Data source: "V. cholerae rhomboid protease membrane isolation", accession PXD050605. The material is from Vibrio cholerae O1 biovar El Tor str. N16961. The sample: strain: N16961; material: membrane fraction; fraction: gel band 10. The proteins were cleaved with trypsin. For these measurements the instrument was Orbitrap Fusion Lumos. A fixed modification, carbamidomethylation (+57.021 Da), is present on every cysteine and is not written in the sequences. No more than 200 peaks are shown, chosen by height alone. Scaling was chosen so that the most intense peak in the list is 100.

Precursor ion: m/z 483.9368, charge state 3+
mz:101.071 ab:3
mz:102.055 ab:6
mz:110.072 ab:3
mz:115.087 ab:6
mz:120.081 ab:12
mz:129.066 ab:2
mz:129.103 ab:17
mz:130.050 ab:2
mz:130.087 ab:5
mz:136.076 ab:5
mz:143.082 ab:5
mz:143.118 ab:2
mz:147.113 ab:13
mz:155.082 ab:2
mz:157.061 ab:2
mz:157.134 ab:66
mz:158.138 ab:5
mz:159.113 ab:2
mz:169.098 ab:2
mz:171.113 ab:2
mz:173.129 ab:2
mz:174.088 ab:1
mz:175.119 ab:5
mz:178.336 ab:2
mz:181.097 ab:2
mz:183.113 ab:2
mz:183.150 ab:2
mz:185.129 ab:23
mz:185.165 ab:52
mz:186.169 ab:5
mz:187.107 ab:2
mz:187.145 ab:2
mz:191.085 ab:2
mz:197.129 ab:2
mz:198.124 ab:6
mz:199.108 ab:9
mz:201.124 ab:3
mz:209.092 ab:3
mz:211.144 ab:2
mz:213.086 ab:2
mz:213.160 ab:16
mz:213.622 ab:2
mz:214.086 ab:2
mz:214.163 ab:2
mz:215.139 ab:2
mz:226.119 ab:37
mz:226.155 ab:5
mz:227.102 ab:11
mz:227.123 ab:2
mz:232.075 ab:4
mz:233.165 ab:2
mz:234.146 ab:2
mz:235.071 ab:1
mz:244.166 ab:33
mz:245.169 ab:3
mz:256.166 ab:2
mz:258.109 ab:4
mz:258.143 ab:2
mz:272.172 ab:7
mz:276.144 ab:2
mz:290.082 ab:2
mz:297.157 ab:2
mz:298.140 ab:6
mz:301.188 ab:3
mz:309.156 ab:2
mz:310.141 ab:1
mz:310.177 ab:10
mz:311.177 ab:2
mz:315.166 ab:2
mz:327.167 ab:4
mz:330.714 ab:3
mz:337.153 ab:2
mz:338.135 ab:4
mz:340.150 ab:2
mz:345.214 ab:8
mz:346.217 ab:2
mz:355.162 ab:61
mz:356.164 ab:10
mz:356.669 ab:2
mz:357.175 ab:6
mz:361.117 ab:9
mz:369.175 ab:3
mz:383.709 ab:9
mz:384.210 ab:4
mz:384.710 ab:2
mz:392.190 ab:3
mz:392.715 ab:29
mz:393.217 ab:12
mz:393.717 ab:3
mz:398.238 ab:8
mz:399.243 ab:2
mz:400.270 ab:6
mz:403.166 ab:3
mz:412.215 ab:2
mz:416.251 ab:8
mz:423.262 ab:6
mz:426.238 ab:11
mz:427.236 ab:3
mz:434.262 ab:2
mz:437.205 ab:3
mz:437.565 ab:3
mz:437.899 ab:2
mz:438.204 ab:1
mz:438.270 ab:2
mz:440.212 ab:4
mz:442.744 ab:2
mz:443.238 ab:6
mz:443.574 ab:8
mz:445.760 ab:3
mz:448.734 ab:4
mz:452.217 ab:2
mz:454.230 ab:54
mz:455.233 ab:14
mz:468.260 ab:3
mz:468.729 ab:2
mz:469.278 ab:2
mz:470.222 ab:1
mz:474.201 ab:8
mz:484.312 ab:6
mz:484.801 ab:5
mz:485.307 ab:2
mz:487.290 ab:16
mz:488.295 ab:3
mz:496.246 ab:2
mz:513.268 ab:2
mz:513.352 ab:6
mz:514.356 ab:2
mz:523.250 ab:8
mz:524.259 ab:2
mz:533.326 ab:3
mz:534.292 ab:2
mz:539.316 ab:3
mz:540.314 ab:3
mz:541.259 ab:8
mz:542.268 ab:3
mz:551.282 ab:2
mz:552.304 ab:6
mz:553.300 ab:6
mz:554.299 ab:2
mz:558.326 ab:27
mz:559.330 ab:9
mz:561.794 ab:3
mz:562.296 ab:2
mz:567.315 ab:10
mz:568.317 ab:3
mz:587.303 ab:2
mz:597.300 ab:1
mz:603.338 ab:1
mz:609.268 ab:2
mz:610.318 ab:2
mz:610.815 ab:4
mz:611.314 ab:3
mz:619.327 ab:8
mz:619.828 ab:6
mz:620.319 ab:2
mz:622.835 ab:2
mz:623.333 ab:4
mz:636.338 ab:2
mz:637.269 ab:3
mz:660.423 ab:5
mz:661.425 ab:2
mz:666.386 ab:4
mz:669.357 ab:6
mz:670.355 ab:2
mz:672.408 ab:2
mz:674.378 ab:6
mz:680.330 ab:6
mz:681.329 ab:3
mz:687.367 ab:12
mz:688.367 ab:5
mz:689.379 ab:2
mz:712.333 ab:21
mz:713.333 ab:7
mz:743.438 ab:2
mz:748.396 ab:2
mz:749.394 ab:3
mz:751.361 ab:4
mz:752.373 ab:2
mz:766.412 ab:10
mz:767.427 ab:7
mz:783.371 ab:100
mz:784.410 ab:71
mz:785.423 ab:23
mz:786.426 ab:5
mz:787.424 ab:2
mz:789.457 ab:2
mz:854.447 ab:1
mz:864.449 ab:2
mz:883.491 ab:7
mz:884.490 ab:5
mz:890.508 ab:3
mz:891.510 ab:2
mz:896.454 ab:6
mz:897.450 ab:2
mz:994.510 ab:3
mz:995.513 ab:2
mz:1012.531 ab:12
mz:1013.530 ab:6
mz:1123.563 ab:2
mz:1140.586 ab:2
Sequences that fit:
1. VIPQEVPEAAATPK, probability 99%
PTMs: none
Elemental formula: C65H108N16O21
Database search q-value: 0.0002
Protein match: Probable oxaloacetate decarboxylase gamma chain 1 (oadG1, Q9KUH2)
Protein's organism: Vibrio cholerae
Peak assignments: y1 147.11; y2 244.17; y3 345.21; y4 416.25; y5 487.29; y6 558.33; y7 687.37; y8++ 392.72; y9 883.49; y10 1012.53; y11 1140.59; y12++ 619.33; b2 213.16; b4 438.27; b5 567.32; b6 666.39; y1-H2O 129.10; y1-NH3 130.09; y2-H2O 226.16; y4-H2O 398.24; y5-H2O 469.28; y7-H2O 669.36; y8-H2O 766.41; y8-H2O++ 383.71; y11-NH3 1123.56; y11-H2O++ 561.79; y12-H2O++ 610.32; y12-NH3++ 610.82; a2 185.17; a5 539.32; int. PEA 298.14; int. AAAT 315.17; int. PQE-H2O 337.15; int. PQE 355.16; int. QEV 357.18; int. PEAA 369.18; int. PEAAA 440.21; int. PQEV 454.23; int. PEAAAT 541.26; int. PQEVP 551.28; int. PQEVPE 680.33; imm. Q 101.07; imm. E 102.06; a2 M+1 186.17; b2 M+1 214.16; y2 M+1 245.17; y3 M+1 346.22; int. PQE M+1 356.16; y8-H2O++ M+1 384.21; y8-H2O++ M+2 384.71; y8++ M+1 393.22; y8++ M+2 393.72; y4-H2O M+1 399.24; int. PQEV M+1 455.23; y5 M+1 488.30; y6 M+1 559.33; y11-H2O++ M+1 562.30; b5 M+1 568.32; y12-NH3++ M+1 611.31; y12++ M+1 619.83; y7-H2O M+1 670.36; int. PQEVPE M+1 681.33; y7 M+1 688.37; y9 M+1 884.49; y10 M+1 1013.53